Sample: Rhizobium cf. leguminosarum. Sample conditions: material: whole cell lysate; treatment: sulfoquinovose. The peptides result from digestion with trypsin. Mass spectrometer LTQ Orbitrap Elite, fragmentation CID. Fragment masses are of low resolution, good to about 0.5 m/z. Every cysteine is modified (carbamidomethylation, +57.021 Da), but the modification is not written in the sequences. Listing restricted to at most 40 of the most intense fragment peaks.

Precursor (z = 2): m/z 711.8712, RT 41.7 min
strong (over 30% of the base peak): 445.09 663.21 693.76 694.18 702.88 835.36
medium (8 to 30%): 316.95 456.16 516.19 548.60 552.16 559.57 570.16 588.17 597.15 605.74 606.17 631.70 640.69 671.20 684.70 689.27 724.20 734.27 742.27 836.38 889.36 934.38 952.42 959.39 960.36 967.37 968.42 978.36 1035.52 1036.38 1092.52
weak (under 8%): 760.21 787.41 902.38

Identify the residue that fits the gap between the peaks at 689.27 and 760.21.
That is a gap of 70.94, so it matches alanine (A) (residue mass 71.04).

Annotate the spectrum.
316.95 (y_3), 445.09 (y_5), 516.19 (y_6), 663.21 (y_7), 734.27 (y_8), 835.36 (y_9), 934.38 (y_10), 1035.52 (y_11), 1092.52 (y_12), 597.15 (y_13++), 640.69 (y_14++), 588.17 (b_7), 689.27 (b_8), 760.21 (b_9), 978.36 (b_11), 570.16 (b_7-H2O), 671.20 (b_8-H2O), 742.27 (b_9-H2O), 889.36 (b_10-H2O), 960.36 (b_11-H2O), 702.88 (parent-H2O++), 836.38 (y_9 isotope), 1036.38 (y_11 isotope)

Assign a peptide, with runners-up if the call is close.
  AASTGTVTAFAGAAAR (99%)